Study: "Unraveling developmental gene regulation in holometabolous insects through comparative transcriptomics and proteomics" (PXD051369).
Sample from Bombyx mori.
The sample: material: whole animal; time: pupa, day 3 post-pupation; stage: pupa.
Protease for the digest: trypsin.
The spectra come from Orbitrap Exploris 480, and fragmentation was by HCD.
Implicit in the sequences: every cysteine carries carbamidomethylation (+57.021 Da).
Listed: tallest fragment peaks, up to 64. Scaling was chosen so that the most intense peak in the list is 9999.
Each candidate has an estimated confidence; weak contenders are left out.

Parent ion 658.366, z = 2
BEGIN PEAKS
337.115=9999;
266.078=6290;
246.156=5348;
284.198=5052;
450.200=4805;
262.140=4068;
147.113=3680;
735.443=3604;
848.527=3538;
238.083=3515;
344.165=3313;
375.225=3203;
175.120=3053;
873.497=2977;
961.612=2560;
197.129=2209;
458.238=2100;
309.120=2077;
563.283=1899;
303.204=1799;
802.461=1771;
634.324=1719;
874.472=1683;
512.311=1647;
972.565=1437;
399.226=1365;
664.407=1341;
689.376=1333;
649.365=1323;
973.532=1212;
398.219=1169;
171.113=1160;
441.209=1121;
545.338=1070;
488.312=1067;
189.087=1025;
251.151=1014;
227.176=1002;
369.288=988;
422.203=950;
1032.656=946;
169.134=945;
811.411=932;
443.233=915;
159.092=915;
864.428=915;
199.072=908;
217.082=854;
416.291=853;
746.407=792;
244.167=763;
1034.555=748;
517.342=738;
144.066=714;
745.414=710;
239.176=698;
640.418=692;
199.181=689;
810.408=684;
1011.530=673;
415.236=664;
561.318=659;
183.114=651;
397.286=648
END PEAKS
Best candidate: [Delta:H(2)C(2)]-LGM[Oxidation]VALQSLWR [80%]
Neutral mass: 1314.717 Da
Assigned peaks: 159.09 [imm(W)] | 169.13 [a2] | 175.12 [y1] | 197.13 [b2] | 344.17 [b3] | 415.24 [a4] | 443.23 [b4] | 561.32 [y4] | 649.37 [p-18^2+] | 689.38 [y5] | 802.46 [y6] | 873.50 [y7] | 972.57 [y8]